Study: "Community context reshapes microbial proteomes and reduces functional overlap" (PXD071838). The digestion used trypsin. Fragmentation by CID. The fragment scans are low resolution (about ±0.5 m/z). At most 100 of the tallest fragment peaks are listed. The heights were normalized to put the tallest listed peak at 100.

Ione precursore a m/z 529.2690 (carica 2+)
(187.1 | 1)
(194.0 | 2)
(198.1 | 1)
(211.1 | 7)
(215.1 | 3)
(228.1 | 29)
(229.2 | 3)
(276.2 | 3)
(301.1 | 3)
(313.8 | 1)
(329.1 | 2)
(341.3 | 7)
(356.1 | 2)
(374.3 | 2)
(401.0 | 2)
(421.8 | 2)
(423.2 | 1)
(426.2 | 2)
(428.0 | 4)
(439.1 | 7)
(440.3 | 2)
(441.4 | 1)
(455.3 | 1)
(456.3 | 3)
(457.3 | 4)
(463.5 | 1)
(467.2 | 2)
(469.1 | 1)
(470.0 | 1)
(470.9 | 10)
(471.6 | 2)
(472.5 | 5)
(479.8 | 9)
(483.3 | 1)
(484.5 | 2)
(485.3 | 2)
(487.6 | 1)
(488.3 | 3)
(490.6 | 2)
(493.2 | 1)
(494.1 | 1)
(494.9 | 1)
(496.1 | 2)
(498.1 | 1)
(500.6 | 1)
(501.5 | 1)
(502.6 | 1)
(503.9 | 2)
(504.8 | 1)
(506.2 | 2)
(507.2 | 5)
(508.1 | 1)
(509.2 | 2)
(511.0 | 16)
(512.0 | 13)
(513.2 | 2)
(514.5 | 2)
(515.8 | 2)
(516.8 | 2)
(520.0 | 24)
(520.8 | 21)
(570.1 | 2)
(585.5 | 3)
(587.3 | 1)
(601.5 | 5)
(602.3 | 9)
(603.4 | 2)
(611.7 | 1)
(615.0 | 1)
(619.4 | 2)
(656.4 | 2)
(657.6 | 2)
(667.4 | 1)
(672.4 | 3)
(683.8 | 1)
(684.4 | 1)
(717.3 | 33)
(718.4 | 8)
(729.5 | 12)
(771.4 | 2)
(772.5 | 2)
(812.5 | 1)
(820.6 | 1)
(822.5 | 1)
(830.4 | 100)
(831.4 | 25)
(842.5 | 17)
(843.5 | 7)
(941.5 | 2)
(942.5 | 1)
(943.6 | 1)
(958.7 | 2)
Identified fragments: {"276.2": "y(2) +TR", "602.3": "y(4) +YY", "717.3": "y(5) +D", "830.4": "y(6) +I", "479.8": "y(7)^2 +Q", "228.1": "b(2) +VQ", "341.3": "b(3) +I", "456.3": "b(4) +D", "941.5": "y(7)-NH3", "470.9": "y(7)-H2O^2", "211.1": "b(2)-NH3", "601.5": "b(5)-H2O", "520.0": "parent-H2O^2", "603.4": "y(4) isotope", "718.4": "y(5) isotope", "831.4": "y(6) isotope", "942.5": "y(7)-NH3 isotope"}
Suggested sequence: VQIDYYTR
How sure: high
PTMs: none; Formula: C48H72N12O15; Precursor error: -0.5 ppm; Matched intensity: 56%; Bond coverage: 5 of 7; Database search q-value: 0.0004; Protein's organism: Butyrivibrio fibrisolvens; Order taken from the database: T7-R8